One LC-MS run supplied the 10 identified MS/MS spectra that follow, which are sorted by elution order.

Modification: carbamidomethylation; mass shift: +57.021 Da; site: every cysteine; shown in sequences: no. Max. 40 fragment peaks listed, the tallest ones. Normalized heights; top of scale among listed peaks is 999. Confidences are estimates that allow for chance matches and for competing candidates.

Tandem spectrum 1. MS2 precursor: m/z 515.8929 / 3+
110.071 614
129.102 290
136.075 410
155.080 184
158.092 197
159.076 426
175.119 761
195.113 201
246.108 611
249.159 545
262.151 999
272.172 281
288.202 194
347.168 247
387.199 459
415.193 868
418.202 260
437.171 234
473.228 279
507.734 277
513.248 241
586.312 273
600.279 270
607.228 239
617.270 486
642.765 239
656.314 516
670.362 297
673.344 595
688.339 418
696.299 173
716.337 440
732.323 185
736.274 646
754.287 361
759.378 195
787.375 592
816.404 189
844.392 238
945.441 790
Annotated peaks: {"y2": 262.151, "y1": 175.119, "y6": 736.274, "immonium H": 110.071, "b6": 673.344, "b6-NH3": 656.314, "b4": 473.228, "b5": 586.312, "b11++": 642.765, "y5": 607.228, "y7++": 437.171, "y1-NH3": 158.092}
What it could be:
* RGVCLSHEDDDSR	99%
Formula: C59H96N22O25S
Calculated monoisotopic mass: 1544.6638 Da
Precursor neutral mass: 1544.657 Da

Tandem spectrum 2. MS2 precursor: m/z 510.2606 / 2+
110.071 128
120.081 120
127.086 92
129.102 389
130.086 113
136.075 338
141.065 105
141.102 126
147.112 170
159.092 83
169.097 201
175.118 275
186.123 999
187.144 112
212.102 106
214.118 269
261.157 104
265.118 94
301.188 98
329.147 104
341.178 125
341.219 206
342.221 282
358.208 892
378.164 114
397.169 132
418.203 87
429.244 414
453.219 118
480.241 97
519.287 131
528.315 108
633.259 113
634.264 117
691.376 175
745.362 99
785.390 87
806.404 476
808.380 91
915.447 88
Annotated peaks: {"a2": 186.123, "y3": 358.208, "y7": 806.404, "y4": 429.244, "y1-H2O": 129.102, "immonium Y": 136.075, "b2": 214.118, "internal-AP": 169.097, "y6": 691.376, "y1": 147.112, "internal-AP-CO": 141.102, "y3-NH3": 341.178, "internal-VDY": 378.164, "y1-NH3": 130.086, "y5": 528.315, "internal-PN": 212.102, "y2": 261.157, "b3": 329.147}
What it could be:
* NVDYVAPNK	99%
Formula: C45H70N12O15
Calculated monoisotopic mass: 1018.5084 Da
Precursor neutral mass: 1018.507 Da

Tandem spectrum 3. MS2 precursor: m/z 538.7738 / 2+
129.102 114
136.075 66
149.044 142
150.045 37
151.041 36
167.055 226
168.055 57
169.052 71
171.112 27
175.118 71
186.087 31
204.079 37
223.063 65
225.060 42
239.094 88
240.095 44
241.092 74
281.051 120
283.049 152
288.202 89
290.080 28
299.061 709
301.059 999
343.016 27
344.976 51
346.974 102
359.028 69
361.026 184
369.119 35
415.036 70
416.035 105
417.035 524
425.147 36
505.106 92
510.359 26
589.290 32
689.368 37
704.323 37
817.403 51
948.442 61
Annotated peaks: {"y2": 288.202, "y1": 175.118, "y8": 948.442, "y7": 817.403, "y6": 704.323, "y5": 589.290}
What it could be:
* KMIDEGDLR	90%
Formula: C44H77N13O16S
Calculated monoisotopic mass: 1075.5332 Da
Protein's organism: Arabidopsis thaliana
Precursor neutral mass: 1075.533 Da

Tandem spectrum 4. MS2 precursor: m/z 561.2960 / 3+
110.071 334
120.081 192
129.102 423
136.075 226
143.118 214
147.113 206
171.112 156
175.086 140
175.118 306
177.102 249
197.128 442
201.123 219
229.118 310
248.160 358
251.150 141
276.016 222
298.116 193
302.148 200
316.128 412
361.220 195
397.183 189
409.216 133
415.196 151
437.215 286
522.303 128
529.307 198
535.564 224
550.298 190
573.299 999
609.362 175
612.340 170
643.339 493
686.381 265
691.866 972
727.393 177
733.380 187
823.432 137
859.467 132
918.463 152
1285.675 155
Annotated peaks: {"y13++": 691.866, "y12++": 643.339, "b2": 229.118, "y1": 175.118, "a2": 201.123, "y5": 529.307, "y14++": 727.393, "y12": 1285.675, "y8": 859.467}
What it could be:
* LDAPPTEVDKSPGSIR	90%
Formula: C72H120N20O26
Calculated monoisotopic mass: 1680.8683 Da
Precursor neutral mass: 1680.866 Da

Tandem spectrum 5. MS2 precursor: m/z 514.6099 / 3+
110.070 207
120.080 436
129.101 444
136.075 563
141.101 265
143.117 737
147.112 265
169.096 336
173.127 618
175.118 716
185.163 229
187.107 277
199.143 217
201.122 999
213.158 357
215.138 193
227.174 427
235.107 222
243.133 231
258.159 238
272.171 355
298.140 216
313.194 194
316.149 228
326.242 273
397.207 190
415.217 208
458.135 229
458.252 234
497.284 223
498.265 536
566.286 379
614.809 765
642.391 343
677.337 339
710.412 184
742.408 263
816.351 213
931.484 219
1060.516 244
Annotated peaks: {"b2": 201.122, "y10++": 614.809, "y1": 175.118, "a2": 173.127, "y9++": 566.286, "y8": 1060.516, "y7": 931.484, "internal-PAE": 298.140}
What it could be:
* SLIPAEEELEKQR	99%
Formula: C66H112N18O24
Calculated monoisotopic mass: 1540.8097 Da
Precursor neutral mass: 1540.808 Da

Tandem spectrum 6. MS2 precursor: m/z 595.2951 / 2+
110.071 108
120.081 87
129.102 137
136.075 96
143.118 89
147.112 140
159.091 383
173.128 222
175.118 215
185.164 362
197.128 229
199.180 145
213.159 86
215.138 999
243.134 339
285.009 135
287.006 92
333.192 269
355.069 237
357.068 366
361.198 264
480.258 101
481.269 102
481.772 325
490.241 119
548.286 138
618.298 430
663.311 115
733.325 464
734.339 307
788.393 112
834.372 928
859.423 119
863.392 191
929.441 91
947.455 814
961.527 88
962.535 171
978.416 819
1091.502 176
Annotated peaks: {"a2": 215.138, "y6": 834.372, "y7": 947.455, "y5": 733.325, "y4": 618.298, "immonium W": 159.091, "b2": 243.134, "y2": 361.198, "y1": 175.118, "y3": 490.241, "y7-H2O": 929.441}
What it could be:
* EILTDQEWR	99%
Formula: C52H80N14O18
Calculated monoisotopic mass: 1188.5775 Da
Protein's organism: Arabidopsis thaliana
Precursor neutral mass: 1188.576 Da
Looks chimeric with: VLDEADEMLR/2 at m/z 595.79, with b2 213.159, y4 548.286, y5 663.311, y7 863.392, y8 978.416, y9 1091.502

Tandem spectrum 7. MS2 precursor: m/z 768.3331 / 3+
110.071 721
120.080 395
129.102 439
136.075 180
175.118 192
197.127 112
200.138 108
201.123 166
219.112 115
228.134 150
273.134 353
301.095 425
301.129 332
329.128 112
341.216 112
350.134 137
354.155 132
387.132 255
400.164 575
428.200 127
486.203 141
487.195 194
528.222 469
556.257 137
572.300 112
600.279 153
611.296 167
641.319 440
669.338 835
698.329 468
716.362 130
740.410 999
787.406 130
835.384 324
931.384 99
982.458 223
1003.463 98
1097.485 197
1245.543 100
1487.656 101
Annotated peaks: {"immonium H": 110.071, "internal-DFH": 400.164, "y5": 698.329, "immonium F": 120.080, "a2": 273.134, "b2": 301.129, "y6": 835.384, "y7": 982.458, "y8": 1097.485, "b4": 487.195, "y1": 175.118, "immonium Y": 136.075, "y4": 611.296, "b5": 600.279, "internal-YAD": 350.134, "b3-H2O": 354.155, "y11": 1487.656, "b8": 931.384}
What it could be:
* HYADISEDQFDFHSYCLR	99%
Formula: C102H139N27O33S
Calculated monoisotopic mass: 2301.9749 Da
Precursor neutral mass: 2301.977 Da

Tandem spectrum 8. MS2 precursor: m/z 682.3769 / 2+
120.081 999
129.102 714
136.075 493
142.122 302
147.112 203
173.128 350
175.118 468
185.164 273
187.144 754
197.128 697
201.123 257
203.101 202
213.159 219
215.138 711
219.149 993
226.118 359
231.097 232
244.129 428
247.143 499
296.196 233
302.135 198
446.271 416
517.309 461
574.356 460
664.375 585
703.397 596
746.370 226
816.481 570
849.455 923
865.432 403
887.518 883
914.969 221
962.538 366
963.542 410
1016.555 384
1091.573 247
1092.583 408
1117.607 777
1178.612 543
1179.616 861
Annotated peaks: {"immonium F": 120.081, "a2": 219.149, "y9": 887.518, "y11": 1117.607, "y1-H2O": 129.102, "y7": 703.397, "y8": 816.481, "b2": 247.143, "y6": 574.356, "y10": 1016.555, "y1": 147.112, "internal-TEA": 302.135}
What it could be:
* VFTEALESGGIIK	99%
Formula: C62H102N14O20
Calculated monoisotopic mass: 1362.7395 Da
Precursor neutral mass: 1362.739 Da
Looks chimeric with: ITVSGYDKSEIGQFAATVR/3 at m/z 681.36, with y1 175.118, b2 215.138, y4 446.271, y5 517.309, y6 664.375, y8 849.455, y9 962.538, y11 1178.612

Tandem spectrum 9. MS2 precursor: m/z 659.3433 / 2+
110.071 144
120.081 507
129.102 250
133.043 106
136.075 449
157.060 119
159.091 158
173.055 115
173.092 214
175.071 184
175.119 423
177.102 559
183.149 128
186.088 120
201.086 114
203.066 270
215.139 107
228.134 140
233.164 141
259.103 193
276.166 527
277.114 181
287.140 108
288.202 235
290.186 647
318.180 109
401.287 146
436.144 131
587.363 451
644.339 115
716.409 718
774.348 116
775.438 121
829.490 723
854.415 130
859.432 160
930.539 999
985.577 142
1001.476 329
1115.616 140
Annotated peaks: {"y7": 930.539, "y6": 829.490, "y5": 716.409, "y4": 587.363, "y1": 175.119, "b2": 203.066, "y2": 288.202, "a2": 175.071, "immonium W": 159.091, "y3": 401.287, "y9": 1115.616, "internal-GQ": 186.088, "internal-DG": 173.055, "internal-TI": 215.139}
What it could be:
* SDGQTIEWLLR	99%
Formula: C58H92N16O19
Calculated monoisotopic mass: 1316.6725 Da
Precursor neutral mass: 1316.672 Da

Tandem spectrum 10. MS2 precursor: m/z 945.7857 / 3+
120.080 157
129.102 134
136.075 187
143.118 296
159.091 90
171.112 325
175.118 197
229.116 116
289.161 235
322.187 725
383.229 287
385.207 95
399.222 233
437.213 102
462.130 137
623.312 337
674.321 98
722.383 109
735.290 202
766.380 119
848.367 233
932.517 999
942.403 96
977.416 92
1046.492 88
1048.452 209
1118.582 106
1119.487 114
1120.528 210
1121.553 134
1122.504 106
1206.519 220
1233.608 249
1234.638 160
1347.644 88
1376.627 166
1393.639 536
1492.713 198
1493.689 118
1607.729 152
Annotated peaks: {"y2": 289.161, "y7": 848.367, "y11": 1206.519, "b10": 1120.528, "y9": 1048.452, "y6": 735.290, "y1": 175.118, "y13": 1376.627, "y10": 1119.487, "internal-AAEL": 385.207, "y8": 977.416, "immonium W": 159.091}
What it could be:
* GPALELTHWDPELAVSAAELSEDDNR	90%
Formula: C122H187N33O45
Calculated monoisotopic mass: 2834.3359 Da
Precursor neutral mass: 2834.335 Da

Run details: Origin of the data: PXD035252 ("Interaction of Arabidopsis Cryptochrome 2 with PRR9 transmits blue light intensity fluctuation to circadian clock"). organism=Arabidopsis thaliana. Sample details: genotype: PRR9:PRR9-GFP transgenic; material: seedlings; treatment: blue light 40 µmol m-2 s-1; time: 5 h blue light from ZT0 (ZT5); medium: MS medium with 3% sucrose; extract: GFP-Trap immunoprecipitation of PRR9-GFP, on-bead trypsin digest. The digesting enzyme was trypsin. Measured on Orbitrap Fusion Lumos (HCD).